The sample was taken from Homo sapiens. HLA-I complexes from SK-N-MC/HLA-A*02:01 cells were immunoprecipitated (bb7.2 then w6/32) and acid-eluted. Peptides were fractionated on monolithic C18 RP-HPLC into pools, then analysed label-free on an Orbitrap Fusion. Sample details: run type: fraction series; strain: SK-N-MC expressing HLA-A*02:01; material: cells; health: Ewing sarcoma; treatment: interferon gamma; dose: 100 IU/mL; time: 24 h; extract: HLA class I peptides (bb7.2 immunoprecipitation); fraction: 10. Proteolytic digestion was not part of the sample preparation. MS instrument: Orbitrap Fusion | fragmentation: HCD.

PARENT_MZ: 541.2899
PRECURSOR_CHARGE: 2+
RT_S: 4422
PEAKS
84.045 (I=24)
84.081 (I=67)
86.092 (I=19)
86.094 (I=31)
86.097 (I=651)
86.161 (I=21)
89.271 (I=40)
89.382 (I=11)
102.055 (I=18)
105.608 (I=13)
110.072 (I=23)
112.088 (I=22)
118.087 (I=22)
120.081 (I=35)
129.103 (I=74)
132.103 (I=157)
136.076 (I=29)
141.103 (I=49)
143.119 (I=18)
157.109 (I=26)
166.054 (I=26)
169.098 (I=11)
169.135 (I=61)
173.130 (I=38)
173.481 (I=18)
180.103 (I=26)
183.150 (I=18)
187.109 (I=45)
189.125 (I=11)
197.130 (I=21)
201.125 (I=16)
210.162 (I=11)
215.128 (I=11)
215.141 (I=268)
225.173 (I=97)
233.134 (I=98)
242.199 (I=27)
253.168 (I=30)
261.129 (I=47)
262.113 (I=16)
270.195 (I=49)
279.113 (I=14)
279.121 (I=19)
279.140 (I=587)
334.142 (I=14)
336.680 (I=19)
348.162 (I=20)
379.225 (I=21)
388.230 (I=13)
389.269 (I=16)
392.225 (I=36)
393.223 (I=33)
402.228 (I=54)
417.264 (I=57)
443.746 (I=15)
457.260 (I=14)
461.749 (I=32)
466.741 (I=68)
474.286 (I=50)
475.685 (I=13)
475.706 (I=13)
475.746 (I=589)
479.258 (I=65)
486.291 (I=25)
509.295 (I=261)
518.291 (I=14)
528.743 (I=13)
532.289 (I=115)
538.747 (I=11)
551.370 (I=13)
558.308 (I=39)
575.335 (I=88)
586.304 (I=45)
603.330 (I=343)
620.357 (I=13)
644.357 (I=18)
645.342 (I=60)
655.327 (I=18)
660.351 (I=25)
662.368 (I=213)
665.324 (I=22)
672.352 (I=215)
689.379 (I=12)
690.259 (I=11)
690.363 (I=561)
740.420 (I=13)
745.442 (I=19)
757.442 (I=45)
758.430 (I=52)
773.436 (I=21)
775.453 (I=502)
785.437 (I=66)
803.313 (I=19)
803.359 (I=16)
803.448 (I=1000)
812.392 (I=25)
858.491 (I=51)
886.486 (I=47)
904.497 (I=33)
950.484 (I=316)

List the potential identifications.
* RIFGESIM(+15.99)I: very high, 99%

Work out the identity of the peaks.
E-H2O immonium: 84.045
L/I immonium: 86.097
E immonium: 102.055
R-NH3 immonium: 112.088
F immonium: 120.081
y1: 132.103
internal SI-CO: 173.130
internal SI: 201.125
y2-CH4SO: 215.141
a2: 242.199
b2-NH3: 253.168
y2-H2O: 261.129
b2: 270.195
y2: 279.140
internal FGE: 334.142
b6-H2O++: 336.680
internal SIM(+15.99): 348.162
a3: 389.269
y3: 392.225
b7-H2O++: 393.223
b7++: 402.228
b3: 417.264
b4-NH3: 457.260
b8-H2O++: 466.741
b4: 474.286
b8++: 475.746
y4: 479.258
precursor-CH4SO++: 509.295
precursor-H2O++: 532.289
a5: 575.335
b5-NH3: 586.304
b5: 603.330
a6: 662.368
y6: 665.324
b6-H2O: 672.352
b6: 690.363
a7: 775.453
b7-H2O: 785.437
b7: 803.448
y7: 812.392
b8-CH4SO: 886.486
b8: 950.484

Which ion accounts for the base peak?
The signal at m/z 803.448 corresponds to b7, namely the first 7 residues (RIFGESI), charge 1+.

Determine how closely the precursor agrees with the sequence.
The error is +1.4 ppm, given a calculated m/z of 541.2892.

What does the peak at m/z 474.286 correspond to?
You are looking at b4 at m/z 474.286, which corresponds to the first 4 residues (RIFG), charge 1+.

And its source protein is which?
Nucleoporin NUP35 (NUP35, Q8NFH5), residues 230 to 238.